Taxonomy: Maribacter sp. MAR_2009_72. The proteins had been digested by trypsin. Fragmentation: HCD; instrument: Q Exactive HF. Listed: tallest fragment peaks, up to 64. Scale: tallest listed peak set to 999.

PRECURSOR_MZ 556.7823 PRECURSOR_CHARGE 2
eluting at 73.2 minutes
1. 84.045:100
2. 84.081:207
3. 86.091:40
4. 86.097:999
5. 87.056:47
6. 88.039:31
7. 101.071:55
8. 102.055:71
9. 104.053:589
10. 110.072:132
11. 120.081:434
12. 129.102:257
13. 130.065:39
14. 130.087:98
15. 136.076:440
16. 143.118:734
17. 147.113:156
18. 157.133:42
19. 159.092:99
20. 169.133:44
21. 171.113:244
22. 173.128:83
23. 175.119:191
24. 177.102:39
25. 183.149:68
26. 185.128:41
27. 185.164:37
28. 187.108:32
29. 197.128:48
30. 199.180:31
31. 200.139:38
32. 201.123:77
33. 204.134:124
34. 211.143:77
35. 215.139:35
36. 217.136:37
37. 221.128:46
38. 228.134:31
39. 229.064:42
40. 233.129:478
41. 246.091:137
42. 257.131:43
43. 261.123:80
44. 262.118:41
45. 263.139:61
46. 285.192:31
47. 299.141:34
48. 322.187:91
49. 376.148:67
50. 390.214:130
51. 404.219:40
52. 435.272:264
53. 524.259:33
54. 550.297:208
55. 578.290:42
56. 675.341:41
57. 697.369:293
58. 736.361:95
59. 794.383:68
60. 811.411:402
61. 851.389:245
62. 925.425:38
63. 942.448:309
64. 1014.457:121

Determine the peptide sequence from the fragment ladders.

Neutral precursor mass: 1111.550 Da, from m/z 556.7823 at charge 2+.

For the y series, read from the C-terminus and start from water plus a proton (19.018):
y1 175.119: +156.101 = R
y2 322.187: +147.068 = F
y3 435.272: +113.085 = L/I
y4 550.297: +115.025 = D
y5 697.369: +147.072 = F
y6 811.411: +114.042 = N
y7 942.448: +131.037 = M
From the final y ion to the full peptide (MH+): 170.11 = tentatively A + V, or G + L/I, order unknown

That gives (170.11 Da)MNFDLFR; these steps do not settle the rest. L is written for L/I.

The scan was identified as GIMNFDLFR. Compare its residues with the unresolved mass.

170.11 Da is GI, whose residues add up to 170.106.
The peptide's calculated mass is 1111.548 Da.

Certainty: 99%
Assignments:
immonium L/I: 86.097
a2: 143.118
immonium M: 104.053
immonium F: 120.081
y6: 811.411
y7: 942.448
y5: 697.369
y3: 435.272
b2: 171.113
y4: 550.297
y1: 175.119
internal-MN: 246.091
y2: 322.187
y6-NH3: 794.383
immonium N: 87.056
internal-NF: 262.118
y7-NH3: 925.425
immonium D: 88.039